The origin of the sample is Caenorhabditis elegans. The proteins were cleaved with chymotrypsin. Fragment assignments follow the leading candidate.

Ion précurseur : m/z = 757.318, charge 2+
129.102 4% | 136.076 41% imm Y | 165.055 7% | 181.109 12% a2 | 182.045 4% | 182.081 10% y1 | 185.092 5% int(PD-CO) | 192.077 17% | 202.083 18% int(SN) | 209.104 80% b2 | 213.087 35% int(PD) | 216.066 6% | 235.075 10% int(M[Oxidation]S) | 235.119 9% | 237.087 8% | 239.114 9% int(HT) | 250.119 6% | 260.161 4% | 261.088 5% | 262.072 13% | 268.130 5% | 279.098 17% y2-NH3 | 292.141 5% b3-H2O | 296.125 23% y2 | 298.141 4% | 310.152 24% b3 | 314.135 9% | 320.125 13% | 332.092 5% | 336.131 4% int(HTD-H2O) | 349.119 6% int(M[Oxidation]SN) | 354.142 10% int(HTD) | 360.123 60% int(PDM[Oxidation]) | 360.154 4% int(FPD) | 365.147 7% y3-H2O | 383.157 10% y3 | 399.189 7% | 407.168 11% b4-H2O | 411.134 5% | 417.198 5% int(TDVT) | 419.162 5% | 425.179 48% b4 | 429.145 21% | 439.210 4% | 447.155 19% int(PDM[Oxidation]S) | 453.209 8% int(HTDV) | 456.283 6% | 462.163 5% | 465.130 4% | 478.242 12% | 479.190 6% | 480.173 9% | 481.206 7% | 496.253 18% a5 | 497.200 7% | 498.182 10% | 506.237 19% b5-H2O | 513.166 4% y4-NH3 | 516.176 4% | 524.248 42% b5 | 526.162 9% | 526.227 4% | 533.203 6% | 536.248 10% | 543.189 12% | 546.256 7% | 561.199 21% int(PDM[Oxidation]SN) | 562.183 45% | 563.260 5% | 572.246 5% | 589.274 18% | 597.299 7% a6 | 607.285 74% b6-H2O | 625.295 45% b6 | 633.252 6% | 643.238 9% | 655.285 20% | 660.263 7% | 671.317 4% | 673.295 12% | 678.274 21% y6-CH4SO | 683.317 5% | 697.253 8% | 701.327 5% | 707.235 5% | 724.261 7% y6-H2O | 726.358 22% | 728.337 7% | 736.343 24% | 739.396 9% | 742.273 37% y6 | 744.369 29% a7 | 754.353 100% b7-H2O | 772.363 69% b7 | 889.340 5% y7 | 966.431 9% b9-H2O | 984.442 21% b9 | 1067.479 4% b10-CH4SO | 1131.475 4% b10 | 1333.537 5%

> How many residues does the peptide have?
Residues: 13.

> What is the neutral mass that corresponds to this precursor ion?
A neutral mass of 1512.621 Da follows from (m/z − 1.00728) × 2.

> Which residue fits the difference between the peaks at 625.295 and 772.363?
The gap equals 147.068 and corresponds to phenylalanine (F), which has a residue mass of 147.068.

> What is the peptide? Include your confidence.
AHTDVTFPDM[Oxidation]SNY [almost certain, 99%]

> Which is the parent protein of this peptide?
Cytochrome b-c1 complex subunit Rieske, mitochondrial (isp-1, O44512), residues 79 to 91.

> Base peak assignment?
You are looking at b7-H2O at m/z 754.353, which corresponds to the first 7 residues (AHTDVTF), charge 1+ after loss of water.

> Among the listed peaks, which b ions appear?
b2, b3, b4, b5, b6, b7, b9 and b10.

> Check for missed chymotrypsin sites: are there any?
No missed sites.